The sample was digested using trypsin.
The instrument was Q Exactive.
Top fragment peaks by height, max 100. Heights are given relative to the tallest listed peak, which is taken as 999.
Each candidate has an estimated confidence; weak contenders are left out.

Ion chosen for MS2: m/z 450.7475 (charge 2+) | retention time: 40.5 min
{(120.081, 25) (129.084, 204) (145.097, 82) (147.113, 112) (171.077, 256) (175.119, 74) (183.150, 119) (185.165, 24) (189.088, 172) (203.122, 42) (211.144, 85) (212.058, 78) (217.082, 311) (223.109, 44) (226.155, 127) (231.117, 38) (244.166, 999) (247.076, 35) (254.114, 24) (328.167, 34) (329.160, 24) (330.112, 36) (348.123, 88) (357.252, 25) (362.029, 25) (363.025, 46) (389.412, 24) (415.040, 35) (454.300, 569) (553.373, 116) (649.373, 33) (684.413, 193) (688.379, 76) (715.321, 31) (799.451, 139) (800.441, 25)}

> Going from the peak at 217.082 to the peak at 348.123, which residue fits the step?
The two peaks differ by 131.041; this matches methionine (M), residue mass 131.040.

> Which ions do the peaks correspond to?
y1 147.11
int. PL-28 183.15
a2 189.09
int. MV-28 203.12
int. PL 211.14
b2 217.08
y2-18 226.16
int. MV 231.12
y2 244.17
int. DM 247.08
int. MVP 328.17
b3-18 330.11
b3 348.12
y3 357.25
y4 454.30
y5 553.37
y6 684.41

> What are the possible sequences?
TDMVPLPK [high]

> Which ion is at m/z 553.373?
At m/z 553.373: y5, corresponding to the last 5 residues (VPLPK), charge 1+.

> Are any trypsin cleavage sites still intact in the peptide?
It has none.

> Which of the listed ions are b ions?
b2 and b3.

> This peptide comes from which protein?
Hypothetical oxidoreductase (BruAb2_0263, Q579I6), residues 342 to 349.